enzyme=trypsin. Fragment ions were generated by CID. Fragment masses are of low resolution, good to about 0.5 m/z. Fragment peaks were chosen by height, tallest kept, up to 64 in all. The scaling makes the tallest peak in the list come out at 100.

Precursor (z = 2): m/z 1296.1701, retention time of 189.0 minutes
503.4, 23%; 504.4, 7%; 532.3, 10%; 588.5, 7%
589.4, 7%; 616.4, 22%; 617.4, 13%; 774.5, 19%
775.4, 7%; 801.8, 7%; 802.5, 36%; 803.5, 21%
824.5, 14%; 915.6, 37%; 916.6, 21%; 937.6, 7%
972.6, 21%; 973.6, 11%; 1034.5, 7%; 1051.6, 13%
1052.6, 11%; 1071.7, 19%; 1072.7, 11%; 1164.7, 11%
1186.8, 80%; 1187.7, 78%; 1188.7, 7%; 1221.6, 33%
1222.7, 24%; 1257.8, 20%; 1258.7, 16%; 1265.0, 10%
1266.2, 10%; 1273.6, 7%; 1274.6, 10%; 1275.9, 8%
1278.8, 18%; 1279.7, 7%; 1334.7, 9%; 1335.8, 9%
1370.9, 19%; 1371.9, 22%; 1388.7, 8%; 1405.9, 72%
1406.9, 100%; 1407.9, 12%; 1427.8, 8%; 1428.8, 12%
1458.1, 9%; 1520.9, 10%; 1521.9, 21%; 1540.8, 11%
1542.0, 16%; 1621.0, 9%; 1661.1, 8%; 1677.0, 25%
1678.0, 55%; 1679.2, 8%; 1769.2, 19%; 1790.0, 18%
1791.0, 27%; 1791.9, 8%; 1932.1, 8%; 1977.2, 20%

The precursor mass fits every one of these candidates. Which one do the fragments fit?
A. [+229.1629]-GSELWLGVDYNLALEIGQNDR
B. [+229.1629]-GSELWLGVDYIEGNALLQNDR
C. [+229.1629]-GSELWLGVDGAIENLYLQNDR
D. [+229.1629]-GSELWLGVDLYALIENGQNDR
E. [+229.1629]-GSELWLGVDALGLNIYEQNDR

E. Ion matches (b and y): 13 for A, 12 for B, 14 for C, 13 for D and 22 for E.

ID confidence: high
Peak assignments:
* 503.4 = b3
* 504.4 = b3 13C
* 532.3 = y4
* 588.5 = a4
* 616.4 = b4
* 774.5 = a5
* 802.5 = b5
* 803.5 = b5 13C
* 824.5 = y6
* 915.6 = b6
* 916.6 = b6 13C
* 937.6 = y7
* 972.6 = b7
* 973.6 = b7 13C
* 1034.5 = y8-NH3
* 1051.6 = y8
* 1052.6 = y8 13C
* 1071.7 = b8
* 1072.7 = b8 13C
* 1164.7 = y9
* 1186.8 = b9
* 1221.6 = y10
* 1222.7 = y10 13C
* 1257.8 = b10
* 1258.7 = b10 13C
* 1334.7 = y11
* 1335.8 = y11 13C
* 1370.9 = b11
* 1388.7 = y12-NH3
* 1405.9 = y12
* 1427.8 = b12
* 1520.9 = y13
* 1540.8 = b13
* 1677.0 = y15
* 1790.0 = y16